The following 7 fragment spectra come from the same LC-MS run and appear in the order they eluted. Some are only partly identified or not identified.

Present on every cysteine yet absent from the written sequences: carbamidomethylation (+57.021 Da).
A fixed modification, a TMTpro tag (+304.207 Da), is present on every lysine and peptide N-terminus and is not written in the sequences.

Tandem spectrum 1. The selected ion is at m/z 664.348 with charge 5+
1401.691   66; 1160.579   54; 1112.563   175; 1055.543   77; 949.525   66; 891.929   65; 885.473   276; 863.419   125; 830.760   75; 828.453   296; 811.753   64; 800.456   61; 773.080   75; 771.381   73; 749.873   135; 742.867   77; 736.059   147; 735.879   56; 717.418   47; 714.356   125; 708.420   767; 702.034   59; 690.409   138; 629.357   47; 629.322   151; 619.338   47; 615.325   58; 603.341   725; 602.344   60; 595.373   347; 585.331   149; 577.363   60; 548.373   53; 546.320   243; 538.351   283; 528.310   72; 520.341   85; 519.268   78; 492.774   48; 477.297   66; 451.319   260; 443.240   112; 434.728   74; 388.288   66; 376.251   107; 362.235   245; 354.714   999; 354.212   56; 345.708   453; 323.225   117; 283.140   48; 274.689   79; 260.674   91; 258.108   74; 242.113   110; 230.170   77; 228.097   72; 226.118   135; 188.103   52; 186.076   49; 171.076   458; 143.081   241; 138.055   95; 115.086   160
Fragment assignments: 143.081 is GP[Oxidation]-CO internal | 171.076 is GP[Oxidation] internal | 226.118 is PQ internal | 228.097 is GP[Oxidation]G internal | 242.113 is PSG internal | 258.108 is P[Oxidation]GS internal | 260.674 is y2-H2O++ | 283.140 is GPQ internal | 345.708 is y4-H2O++ | 354.714 is y4++ | 362.235 is b1 | 451.319 is y1 | 520.341 is y2-H2O | 528.310 is b3-H2O | 538.351 is y2 | 546.320 is b3 | 577.363 is y3-H2O | 585.331 is b4-H2O | 595.373 is y3 | 603.341 is b4 | 690.409 is y4-H2O | 708.420 is y4 | 736.059 is y17+++ | 800.456 is a6 | 811.753 is y20+++ | 828.453 is b6 | 830.760 is y21+++ | 885.473 is b7 | 949.525 is y7 | 1055.543 is b9 | 1112.563 is b10
First choice: GPSGPQGP[Oxidation]GGP[Oxidation]P[Oxidation]GPKGNSGEP[Oxidation]GAP[Oxidation]GSK
Confidence: 20%
Alternative assignments: GPSGPQGP[Oxidation]GGPP[Oxidation]GP[Oxidation]KGNSGEP[Oxidation]GAP[Oxidation]GSK [20%]
The site of the modification is ambiguous.

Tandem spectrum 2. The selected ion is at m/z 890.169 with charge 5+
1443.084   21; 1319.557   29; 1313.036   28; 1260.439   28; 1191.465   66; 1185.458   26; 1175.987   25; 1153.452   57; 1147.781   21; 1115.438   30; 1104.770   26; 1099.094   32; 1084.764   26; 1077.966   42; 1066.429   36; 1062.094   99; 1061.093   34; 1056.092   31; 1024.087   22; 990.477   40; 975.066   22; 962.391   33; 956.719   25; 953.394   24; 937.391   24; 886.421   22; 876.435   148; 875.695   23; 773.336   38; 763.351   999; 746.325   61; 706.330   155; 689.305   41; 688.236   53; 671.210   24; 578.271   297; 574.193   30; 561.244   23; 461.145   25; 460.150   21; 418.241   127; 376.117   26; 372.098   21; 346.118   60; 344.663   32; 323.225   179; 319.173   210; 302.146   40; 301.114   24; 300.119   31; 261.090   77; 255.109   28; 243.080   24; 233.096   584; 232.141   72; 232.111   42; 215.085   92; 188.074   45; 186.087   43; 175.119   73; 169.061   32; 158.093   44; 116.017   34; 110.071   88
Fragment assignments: 110.071 is H immonium | 158.093 is y1-NH3 | 175.119 is y1 | 186.087 is GQ internal | 232.141 is y2 | 300.119 is PSD internal | 302.146 is y3-NH3 | 319.173 is y3 | 344.663 is y6-H2O++ | 346.118 is CGQ internal | 418.241 is y4 | 460.150 is CPSD internal | 461.145 is DCGQ internal | 561.244 is y5-NH3 | 574.193 is PSDCN internal | 578.271 is y5 | 688.236 is PSDCNN internal | 689.305 is y6-NH3 | 706.330 is y6 | 746.325 is y7-NH3 | 763.351 is y7 | 773.336 is y14-H2O++ | 876.435 is y8 | 990.477 is y9 | 1077.966 is b16++
First choice: CVDGQ[Deamidated]CICHEGFTGLDCGQHSCPSDCNNLGQCVSGR
Confidence: 40%
Alternative assignments: CVDGQCICHEGFTGLDCGQHSCPSDCNNLGQCVSGR with an M+1 precursor [15%]; CVDGQCICHEGFTGLDCGQHSCPSDCN[Deamidated]NLGQCVSGR [10%]; CVDGQCICHEGFTGLDCGQ[Deamidated]HSCPSDCNNLGQCVSGR [5%]

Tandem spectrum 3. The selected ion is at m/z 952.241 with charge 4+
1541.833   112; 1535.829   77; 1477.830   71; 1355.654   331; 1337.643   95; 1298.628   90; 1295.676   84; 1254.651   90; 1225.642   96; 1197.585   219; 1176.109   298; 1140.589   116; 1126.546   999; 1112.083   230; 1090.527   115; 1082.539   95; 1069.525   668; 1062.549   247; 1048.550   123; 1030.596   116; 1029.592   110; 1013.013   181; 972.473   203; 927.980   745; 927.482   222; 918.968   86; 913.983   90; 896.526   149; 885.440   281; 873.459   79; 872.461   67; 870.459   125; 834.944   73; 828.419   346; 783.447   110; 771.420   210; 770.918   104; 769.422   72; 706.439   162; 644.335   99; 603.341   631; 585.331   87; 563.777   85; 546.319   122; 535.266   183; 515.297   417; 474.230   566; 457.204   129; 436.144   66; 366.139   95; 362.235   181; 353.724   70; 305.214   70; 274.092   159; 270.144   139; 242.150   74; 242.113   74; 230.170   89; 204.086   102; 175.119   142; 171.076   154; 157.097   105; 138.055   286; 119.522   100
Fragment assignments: 157.097 is GV internal | 171.076 is P[Oxidation]G internal | 175.119 is y1 | 242.113 is PSG internal | 305.214 is intact tag | 362.235 is b1 | 457.204 is y4-NH3 | 474.230 is y4 | 535.266 is y11++ | 546.319 is b3 | 563.777 is y12++ | 585.331 is b4-H2O | 603.341 is b4 | 644.335 is y6 | 828.419 is y8 | 834.944 is b12-NH3++ | 870.459 is b7 | 885.440 is y9 | 927.482 is b14-H2O++ | 927.980 is b14-NH3++ | 972.473 is y10 | 1069.525 is y11 | 1082.539 is b9 | 1126.546 is y12 | 1197.585 is y13 | 1298.628 is y14 | 1337.643 is y15-H2O | 1355.654 is y15
First choice: GPSGPP[Oxidation]GPDGNKGEPGVVGAVGTAGPSGPSGLP[Oxidation]GER
Confidence: 35%

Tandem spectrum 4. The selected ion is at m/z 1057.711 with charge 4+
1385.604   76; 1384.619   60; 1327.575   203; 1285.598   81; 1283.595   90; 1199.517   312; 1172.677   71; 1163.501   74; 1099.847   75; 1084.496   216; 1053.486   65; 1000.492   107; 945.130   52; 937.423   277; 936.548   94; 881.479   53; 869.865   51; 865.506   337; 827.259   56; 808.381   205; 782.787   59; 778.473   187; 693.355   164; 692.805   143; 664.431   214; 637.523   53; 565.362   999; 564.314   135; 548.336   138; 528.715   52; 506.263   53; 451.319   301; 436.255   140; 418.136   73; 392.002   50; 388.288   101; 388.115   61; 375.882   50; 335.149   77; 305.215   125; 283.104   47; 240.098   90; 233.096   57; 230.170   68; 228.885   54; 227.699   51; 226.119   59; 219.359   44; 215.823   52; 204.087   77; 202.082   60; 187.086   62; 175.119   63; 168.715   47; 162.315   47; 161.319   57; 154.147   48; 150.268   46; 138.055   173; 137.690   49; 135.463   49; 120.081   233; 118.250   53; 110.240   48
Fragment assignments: 120.081 is F immonium | 202.082 is NS internal | 305.215 is intact tag | 436.255 is b1 | 451.319 is y1 | 548.336 is y2-NH3 | 564.314 is b2 | 565.362 is y2 | 664.431 is y3 | 693.355 is b3 | 778.473 is y4 | 808.381 is b4 | 865.506 is y5 | 936.548 is y6 | 937.423 is b5 | 1084.496 is b6 | 1163.501 is y18-H2O++ | 1199.517 is b7 | 1327.575 is b8
First choice: MQEDEFDQGNQEQEDNSNAEM[Oxidation]EEENASNVNK with an M+1 precursor
Confidence: 85%
Calculated mass: 4225.8057 Da
Explained intensity: 60%
Stretches of unproven order: G9-N25

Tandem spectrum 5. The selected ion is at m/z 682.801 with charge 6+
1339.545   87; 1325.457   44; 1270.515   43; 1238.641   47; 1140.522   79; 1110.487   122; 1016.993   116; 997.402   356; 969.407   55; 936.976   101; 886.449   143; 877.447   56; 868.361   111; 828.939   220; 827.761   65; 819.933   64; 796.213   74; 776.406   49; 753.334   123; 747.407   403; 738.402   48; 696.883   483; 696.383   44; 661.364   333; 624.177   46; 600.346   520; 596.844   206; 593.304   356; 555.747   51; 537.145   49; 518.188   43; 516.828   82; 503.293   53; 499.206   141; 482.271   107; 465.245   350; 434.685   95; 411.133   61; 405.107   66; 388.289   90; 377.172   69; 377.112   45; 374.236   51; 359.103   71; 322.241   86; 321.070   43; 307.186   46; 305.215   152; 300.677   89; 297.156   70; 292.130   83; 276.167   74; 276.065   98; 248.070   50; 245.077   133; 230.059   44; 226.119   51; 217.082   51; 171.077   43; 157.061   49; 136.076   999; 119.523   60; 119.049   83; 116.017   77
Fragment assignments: 136.076 is Y immonium | 217.082 is TD internal | 226.119 is PQ internal | 230.059 is CS-H2O internal | 245.077 is DE internal | 248.070 is CS internal | 276.065 is CD internal | 276.167 is y2 | 292.130 is YQ internal | 300.677 is y5++ | 305.215 is intact tag | 321.070 is CC internal | 359.103 is CTD-H2O internal | 377.112 is CTD internal | 405.107 is CDE internal | 411.133 is CSY internal | 465.245 is b1 | 503.293 is y4 | 516.828 is y6++ | 518.188 is CDEL internal | 537.145 is CCTD internal | 593.304 is b2 | 596.844 is y7++ | 600.346 is y5 | 661.364 is y8++ | 696.883 is y9++ | 738.402 is y10-H2O++ | 747.407 is y10++ | 753.334 is b3 | 819.933 is y11-H2O++ | 828.939 is y11++ | 868.361 is b4 | 877.447 is y12-H2O++ | 886.449 is y12++ | 936.976 is y13++ | 969.407 is a5 | 997.402 is b5 | 1016.993 is y14++ | 1110.487 is b6 | 1140.522 is y16++ | 1270.515 is b7 | 1339.545 is b8-H2O
First choice: CQCDELCSYYQSCCTDYTAECKPQVTR with an M+1 precursor
Confidence: 95%
Calculated mass: 4089.7591 Da
Explained intensity: 82%
Stretches of unproven order: S8-Q11, S12-C13, Q24-V25, T26-R27

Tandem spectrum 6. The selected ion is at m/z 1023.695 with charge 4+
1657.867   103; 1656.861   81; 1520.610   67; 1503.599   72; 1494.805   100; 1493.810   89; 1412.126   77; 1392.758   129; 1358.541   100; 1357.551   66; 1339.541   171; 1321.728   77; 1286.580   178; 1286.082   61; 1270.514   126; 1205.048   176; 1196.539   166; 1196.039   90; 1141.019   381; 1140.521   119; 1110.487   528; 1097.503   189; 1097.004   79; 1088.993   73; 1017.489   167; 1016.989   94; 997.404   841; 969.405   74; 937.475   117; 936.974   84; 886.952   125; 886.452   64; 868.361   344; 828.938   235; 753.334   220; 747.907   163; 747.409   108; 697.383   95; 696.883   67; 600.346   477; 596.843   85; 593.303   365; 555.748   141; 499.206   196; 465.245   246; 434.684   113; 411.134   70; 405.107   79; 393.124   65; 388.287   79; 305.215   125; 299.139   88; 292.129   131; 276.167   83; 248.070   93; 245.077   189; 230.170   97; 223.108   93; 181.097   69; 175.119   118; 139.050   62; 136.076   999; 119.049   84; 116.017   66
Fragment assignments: 136.076 is Y immonium | 175.119 is y1 | 245.077 is DE internal | 248.070 is CS internal | 276.167 is y2 | 292.129 is YQ internal | 305.215 is intact tag | 393.124 is CSY-H2O internal | 405.107 is CDE internal | 411.134 is CSY internal | 465.245 is b1 | 593.303 is b2 | 596.843 is y7++ | 600.346 is y5 | 696.883 is y9++ | 697.383 is y9++ isotope | 747.409 is y10++ | 747.907 is y10++ isotope | 753.334 is b3 | 828.938 is y11++ | 868.361 is b4 | 886.452 is y12++ | 886.952 is y12++ isotope | 936.974 is y13++ | 937.475 is y13++ isotope | 969.405 is a5 | 997.404 is b5 | 1016.989 is y14++ | 1017.489 is y14++ isotope | 1097.004 is y15++ | 1097.503 is y15++ isotope | 1110.487 is b6 | 1140.521 is y16++ | 1141.019 is y16++ isotope | 1196.039 is y17-NH3++ | 1196.539 is y17-NH3++ isotope | 1270.514 is b7 | 1286.082 is y18++ | 1286.580 is y18++ isotope | 1321.728 is y8 | 1339.541 is b8-H2O | 1357.551 is b8 | 1392.758 is y9 | 1493.810 is y10 | 1494.805 is y10 isotope | 1503.599 is b9-NH3 | 1520.610 is b9 | 1656.861 is y11 | 1657.867 is y11 isotope
First choice: CQCDELCSYYQSCCTDYTAECKPQVTR with an M+1 precursor
Confidence: 50%
Alternative assignments: CQCDELCSYYQ[Deamidated]SCCTDYTAECKPQVTR [40%]
A deamidated peptide is hard to tell from a heavier isotope of the unmodified one.

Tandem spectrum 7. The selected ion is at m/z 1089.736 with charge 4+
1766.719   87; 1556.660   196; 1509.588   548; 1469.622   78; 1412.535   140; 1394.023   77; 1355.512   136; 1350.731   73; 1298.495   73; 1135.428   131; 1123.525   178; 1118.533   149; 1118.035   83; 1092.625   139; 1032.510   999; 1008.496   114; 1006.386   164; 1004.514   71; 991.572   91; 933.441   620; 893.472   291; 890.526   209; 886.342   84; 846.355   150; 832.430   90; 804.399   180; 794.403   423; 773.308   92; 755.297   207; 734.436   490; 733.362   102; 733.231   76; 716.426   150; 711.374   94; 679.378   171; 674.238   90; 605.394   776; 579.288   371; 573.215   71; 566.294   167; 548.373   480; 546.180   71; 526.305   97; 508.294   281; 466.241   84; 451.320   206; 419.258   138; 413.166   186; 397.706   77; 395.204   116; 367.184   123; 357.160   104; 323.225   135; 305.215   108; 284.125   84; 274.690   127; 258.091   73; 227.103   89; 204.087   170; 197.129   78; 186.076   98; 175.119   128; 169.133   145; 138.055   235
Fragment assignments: 169.133 is VP-CO internal | 197.129 is VP internal | 227.103 is PE internal | 258.091 is CP internal | 274.690 is y2++ | 284.125 is PEG internal | 305.215 is intact tag | 357.160 is CPV internal | 413.166 is PEGE internal | 419.258 is b1 | 451.320 is y1 | 548.373 is y2 | 573.215 is PDGSES internal | 579.288 is b2 | 605.394 is y3 | 716.426 is y4-H2O | 733.231 is PEGECC internal | 733.362 is b4 | 734.436 is y4 | 804.399 is b5 | 890.526 is y6 | 933.441 is b6 | 991.572 is y7 | 1004.514 is a7 | 1032.510 is b7 | 1092.625 is y8 | 1118.035 is y19++ | 1118.533 is y19++ isotope
First choice: NCPGAEVPEGECCPVCPDGSESPTDQETTGVEGPK with an M+1 precursor
Confidence: 45%
Alternative assignments: NCPGAEVPEGECCPVCPDGSESPTDQ[Deamidated]ETTGVEGPK [35%]
A deamidated peptide is hard to tell from a heavier isotope of the unmodified one.

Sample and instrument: Sample organism: Homo sapiens. The sample: material: aortic valve leaflet; extract: guanidine HCl extract, glycopeptide enriched (HILIC-Z); multiplexed groups: control valve, noncalcified and calcified regions of diseased valve, pooled reference. The proteins underwent trypsin digestion. The mass spectrometer used was Orbitrap Ascend, with HCD as the fragmentation method.